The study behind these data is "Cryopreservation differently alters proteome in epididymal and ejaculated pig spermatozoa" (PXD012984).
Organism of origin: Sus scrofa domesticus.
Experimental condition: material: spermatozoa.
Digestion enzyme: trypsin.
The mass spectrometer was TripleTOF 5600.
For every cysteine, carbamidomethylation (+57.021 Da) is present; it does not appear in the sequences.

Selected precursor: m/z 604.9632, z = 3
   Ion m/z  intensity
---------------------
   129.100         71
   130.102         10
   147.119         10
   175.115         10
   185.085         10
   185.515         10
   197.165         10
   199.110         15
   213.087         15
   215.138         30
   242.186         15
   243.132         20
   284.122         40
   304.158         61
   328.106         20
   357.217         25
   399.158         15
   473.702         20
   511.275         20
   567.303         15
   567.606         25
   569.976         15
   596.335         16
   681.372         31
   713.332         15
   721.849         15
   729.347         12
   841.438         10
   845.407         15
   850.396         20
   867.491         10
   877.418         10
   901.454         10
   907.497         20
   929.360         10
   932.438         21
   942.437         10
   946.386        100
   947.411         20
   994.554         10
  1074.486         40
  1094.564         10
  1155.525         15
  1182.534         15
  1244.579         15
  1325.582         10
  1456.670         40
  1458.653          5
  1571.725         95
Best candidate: IKDPDAVKPEDWDER
Certainty: 0.99
Mass error: -0.7 ppm
Explained intensity: 48%
Bond coverage: 7 of 14
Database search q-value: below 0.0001
Species: Sus scrofa
Observed mass: 1811.868 Da
Order not shown by the fragments: P4-D5, A6-V7, P9-D13, E14-R15
Assigned peaks: 213.087 int(DP); 242.186 b2; 284.122 int(PDA); 304.158 y2; 357.217 b3; 473.702 y7^2; 850.396 y14^2; 867.491 b8; 929.360 y7-NH3; 946.386 y7; 1074.486 y8; 1155.525 y9-H2O; 1244.579 y10; 1456.670 y12; 1571.725 y13